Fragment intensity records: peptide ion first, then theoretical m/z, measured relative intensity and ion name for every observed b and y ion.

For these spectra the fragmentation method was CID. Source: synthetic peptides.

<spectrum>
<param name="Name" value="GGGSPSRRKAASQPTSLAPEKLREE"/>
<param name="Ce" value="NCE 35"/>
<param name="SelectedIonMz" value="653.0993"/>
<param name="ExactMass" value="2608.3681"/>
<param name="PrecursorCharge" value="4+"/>
<mz_array>259.104 337.695 378.199 433.204 442.246 443.188 446.573 450.743 477.765 480.255 486.261 509.266 528.946 542.803 546.288 556.800 570.640 586.320 599.290 619.002 620.829 674.383 685.370 688.703 719.879 726.398 749.399 755.391 763.395 778.431 803.426 813.442 819.937 821.446 828.434 832.449 855.456 863.952 883.486 900.479 928.000 968.503 971.516 1084.600 1171.632</mz_array>
<intensity_array>10 30 20 70 40 20 10 400 10 20 90 70 20 20 130 10 40 20 10 10 130 150 30 20 60 50 20 140 210 50 120 20 500 170 10 20 999 20 20 839 20 110 90 20 20</intensity_array>
<annotation>"b4" "y5^2" "b8^2" "y3" "b9^2" "b6" "b14^3" "y7^2" "b10^2" "b15^3" "y8^2" "b16^3" "y14^3" "y9^2" "y4" "b12^2" "b18^3" "y10^2" "b7" "y17^3" "b13^2" "y5" "y12^2" "b21^3" "b15^2" "b22^3" "y13^2" "b8" "b16^2" "b23^3" "y6" "y22^3" "b17^2" "b24^3" "y15^2" "y23^3" "b18^2" "y16^2" "b9" "y7" "y17^2" "b20^2" "y8" "y9" "y10"</annotation>
</spectrum>

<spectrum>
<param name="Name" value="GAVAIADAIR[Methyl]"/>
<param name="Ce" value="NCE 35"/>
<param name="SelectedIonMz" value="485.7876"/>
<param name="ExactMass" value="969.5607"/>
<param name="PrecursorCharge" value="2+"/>
<mz_array>189.135 228.134 299.171 302.219 372.224 373.256 412.255 421.758 559.320 598.320 669.357 672.404 743.441 782.441 842.509</mz_array>
<intensity_array>170 170 300 180 20 150 659 240 999 50 150 430 300 220 10</intensity_array>
<annotation>"y1" "b3" "b4" "y2" "y7^2" "y3" "b5" "y8^2" "y5" "b7" "b8" "y6" "y7" "b9" "y8"</annotation>
</spectrum>

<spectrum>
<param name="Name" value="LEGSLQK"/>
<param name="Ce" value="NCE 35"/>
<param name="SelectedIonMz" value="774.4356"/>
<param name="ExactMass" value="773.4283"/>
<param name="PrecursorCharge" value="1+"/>
<mz_array>243.134 275.171 300.155 387.187 388.255 475.287 500.271 532.309 628.330 661.352</mz_array>
<intensity_array>40 120 50 70 130 80 90 999 210 100</intensity_array>
<annotation>"b2" "y2" "b3" "b4" "y3" "y4" "b5" "y5" "b6" "y6"</annotation>
</spectrum>

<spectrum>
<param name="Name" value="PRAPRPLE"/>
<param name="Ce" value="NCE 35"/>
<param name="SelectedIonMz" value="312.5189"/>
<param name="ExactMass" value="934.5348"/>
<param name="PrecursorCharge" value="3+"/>
<mz_array>148.060 254.161 289.680 306.179 338.206 358.197 394.748</mz_array>
<intensity_array>120 210 60 500 20 20 999</intensity_array>
<annotation>"y1" "b2" "b5^2" "y5^2" "b6^2" "y3" "b7^2"</annotation>
</spectrum>

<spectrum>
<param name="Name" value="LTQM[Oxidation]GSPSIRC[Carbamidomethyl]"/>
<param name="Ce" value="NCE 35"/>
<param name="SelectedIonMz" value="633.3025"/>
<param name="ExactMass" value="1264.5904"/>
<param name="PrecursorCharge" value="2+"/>
<mz_array>179.048 215.139 335.150 343.198 388.690 448.234 462.207 490.233 526.237 535.266 544.282 547.254 576.760 719.350 776.372 818.371 923.407 931.455 1051.466 1087.556 1152.514</mz_array>
<intensity_array>20 20 719 90 10 140 50 260 999 320 440 160 260 150 549 150 340 220 90 60 50</intensity_array>
<annotation>"y1" "b2" "y2" "b3" "y7^2" "y3" "y8^2" "b4" "y9^2" "y4" "b10^2" "b5" "y10^2" "y6" "y7" "b8" "y8" "b9" "y9" "b10" "y10"</annotation>
</spectrum>

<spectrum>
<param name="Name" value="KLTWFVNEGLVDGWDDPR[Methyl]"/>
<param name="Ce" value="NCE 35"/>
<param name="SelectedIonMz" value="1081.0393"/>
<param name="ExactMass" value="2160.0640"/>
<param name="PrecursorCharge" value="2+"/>
<mz_array>343.234 543.764 676.382 693.818 743.352 759.342 775.450 823.422 874.369 973.437 1016.992 1018.536 1143.543 1188.641 1272.585 1287.710 1386.628 1402.737 1485.697 1632.765 1645.837 1760.864 1818.845 1875.891</mz_array>
<intensity_array>10 10 20 10 10 160 40 80 70 80 170 80 130 70 50 80 60 250 60 30 30 90 10 999</intensity_array>
<annotation>"b3" "y9^2" "b5" "y12^2" "y13^2" "y6" "b6" "b14^2" "y7" "y8" "y17^2" "b8" "y10" "b10" "y11" "b11" "y12" "b12" "y13" "y14" "b14" "b15" "y15" "b16"</annotation>
</spectrum>

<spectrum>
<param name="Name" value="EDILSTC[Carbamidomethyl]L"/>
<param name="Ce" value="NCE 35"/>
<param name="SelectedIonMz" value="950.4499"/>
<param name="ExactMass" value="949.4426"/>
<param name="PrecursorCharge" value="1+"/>
<mz_array>292.133 358.161 393.180 471.245 480.212 558.277 593.296 659.325 706.380 819.355 821.407</mz_array>
<intensity_array>170 100 200 220 519 260 490 450 330 999 20</intensity_array>
<annotation>"y2" "b3" "y3" "b4" "y4" "b5" "y5" "b6" "y6" "b7" "y7"</annotation>
</spectrum>

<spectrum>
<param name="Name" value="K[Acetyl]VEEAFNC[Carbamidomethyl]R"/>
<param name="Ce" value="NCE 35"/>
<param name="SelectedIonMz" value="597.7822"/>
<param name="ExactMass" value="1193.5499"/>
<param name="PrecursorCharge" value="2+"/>
<mz_array>270.181 335.150 399.224 449.193 510.726 528.266 667.298 746.372 796.341 860.415 925.383 1020.445 1024.452</mz_array>
<intensity_array>270 90 150 230 30 120 290 100 310 40 999 20 40</intensity_array>
<annotation>"b2" "y2" "b3" "y3" "b8^2" "b4" "y5" "b6" "y6" "b7" "y7" "b8" "y8"</annotation>
</spectrum>

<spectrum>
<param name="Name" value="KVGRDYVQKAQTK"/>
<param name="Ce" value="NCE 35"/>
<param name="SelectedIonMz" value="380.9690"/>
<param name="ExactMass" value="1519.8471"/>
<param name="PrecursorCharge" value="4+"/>
<mz_array>224.132 240.466 248.160 288.179 352.208 358.873 401.743 409.730 431.902 441.293 447.256 464.925 473.759 483.274 537.806 575.351 703.410</mz_array>
<intensity_array>20 20 10 10 30 30 30 50 290 20 130 999 40 70 10 40 10</intensity_array>
<annotation>"y4^2" "b6^3" "y2" "y5^2" "y6^2" "b9^3" "y7^2" "b7^2" "y11^3" "b4" "y4" "y12^3" "b8^2" "y8^2" "b9^2" "y5" "y6"</annotation>
</spectrum>